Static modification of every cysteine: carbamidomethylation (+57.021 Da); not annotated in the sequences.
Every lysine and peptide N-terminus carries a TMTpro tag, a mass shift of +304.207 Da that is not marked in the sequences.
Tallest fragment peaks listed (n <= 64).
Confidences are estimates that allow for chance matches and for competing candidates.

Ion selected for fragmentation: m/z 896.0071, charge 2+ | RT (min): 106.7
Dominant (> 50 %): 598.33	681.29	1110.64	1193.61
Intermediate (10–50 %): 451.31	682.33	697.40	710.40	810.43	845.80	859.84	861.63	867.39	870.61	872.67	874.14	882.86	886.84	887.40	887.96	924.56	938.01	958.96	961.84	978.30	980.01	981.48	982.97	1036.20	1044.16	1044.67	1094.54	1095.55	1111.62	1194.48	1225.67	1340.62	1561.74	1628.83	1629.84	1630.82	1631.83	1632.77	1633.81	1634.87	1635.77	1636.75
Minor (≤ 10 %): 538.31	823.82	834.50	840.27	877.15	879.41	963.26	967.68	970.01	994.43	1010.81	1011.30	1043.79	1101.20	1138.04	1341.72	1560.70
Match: GGFDWNLVFK 99%
Modified residues: only the fixed ones | Theoretical neutral mass: 1790.0012 Da | Error: -0.9 ppm | Share of listed intensity explained: 52% | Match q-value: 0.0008 | Observed mass: 1790.000 Da
Assigned peaks: 451.31 y1+, 538.31 a3+, 598.33 y2+, 681.29 b4+, 682.33 b4+ isotope, 697.40 y3+, 810.43 y4+, 867.39 b5+, 886.84 p-H2O++, 924.56 y5+, 981.48 b6+, 1094.54 b7+, 1095.55 b7+ isotope, 1110.64 y6+, 1111.62 y6+ isotope, 1193.61 b8+, 1194.48 b8+ isotope, 1225.67 y7+, 1340.62 b9+, 1341.72 b9+ isotope

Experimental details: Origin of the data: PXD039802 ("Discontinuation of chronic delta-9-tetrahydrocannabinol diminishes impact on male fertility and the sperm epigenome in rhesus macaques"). This one is from Macaca mulatta. Adult male rhesus macaques consumed daily THC edibles with stepwise dose increases, then stopped THC; each animal served as its own control. Seminal fluid was sampled before THC, at moderate and heavy THC doses, and after discontinuation, and compared by TMT quantitative proteomics. Experimental condition: run type: fraction series; material: seminal fluid; mixed conditions: pre-THC, moderate THC, heavy THC and post-discontinuation samples plus pooled reference. Protein digestion was performed with trypsin. Tandem mass spectra were obtained on Orbitrap Fusion. Fragment tolerance: 0.5 m/z.